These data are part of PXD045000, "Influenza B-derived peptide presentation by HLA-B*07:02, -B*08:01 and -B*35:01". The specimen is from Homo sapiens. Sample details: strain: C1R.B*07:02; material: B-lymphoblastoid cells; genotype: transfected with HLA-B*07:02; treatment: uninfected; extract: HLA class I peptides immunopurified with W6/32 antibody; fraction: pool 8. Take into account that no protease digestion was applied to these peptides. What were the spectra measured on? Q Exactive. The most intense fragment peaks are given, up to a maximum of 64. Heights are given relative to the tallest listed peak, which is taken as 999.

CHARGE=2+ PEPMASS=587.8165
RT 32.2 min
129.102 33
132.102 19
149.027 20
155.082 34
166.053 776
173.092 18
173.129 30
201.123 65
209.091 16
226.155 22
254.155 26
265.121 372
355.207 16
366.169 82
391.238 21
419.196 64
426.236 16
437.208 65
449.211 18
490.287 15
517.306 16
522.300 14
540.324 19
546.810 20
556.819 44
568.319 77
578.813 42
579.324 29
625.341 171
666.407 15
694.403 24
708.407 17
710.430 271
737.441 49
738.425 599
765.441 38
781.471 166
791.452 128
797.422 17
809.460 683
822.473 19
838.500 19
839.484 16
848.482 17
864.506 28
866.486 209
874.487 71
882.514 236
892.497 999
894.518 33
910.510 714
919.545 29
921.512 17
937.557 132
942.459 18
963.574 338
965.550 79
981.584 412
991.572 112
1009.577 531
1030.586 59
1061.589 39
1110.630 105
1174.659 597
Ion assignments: y1 166.053, y2 265.121, y3 366.169, y4 437.208, b3 355.207, b6 568.319, b7 625.341, b8 738.425, b9 809.460, b10 910.510, b11 1009.577, y2-CH4SO 201.123, y4-H2O 419.196, b9-H2O 791.452, b10-H2O 892.497, b11-H2O 991.572, a6 540.324, a8 710.430, a9 781.471, a10 882.514, a11 981.584, prec-H2O²⁺ 578.813, internal AT-H2O 155.082, internal AT 173.092
First choice: TPRGGVGIATVM[+15.9949]
Certainty: confident, 99%
Calculated monoisotopic mass: 1173.6176 Da | Error: +0.7 ppm | Matched intensity: 74% | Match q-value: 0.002 | Protein: Kelch-like protein 8 (KLHL8, Q9P2G9) | Position in protein: 542-553 | Species: Homo sapiens | Observed mass: 1173.618 Da | Residues the ladder does not order: T1-R3, G4-V6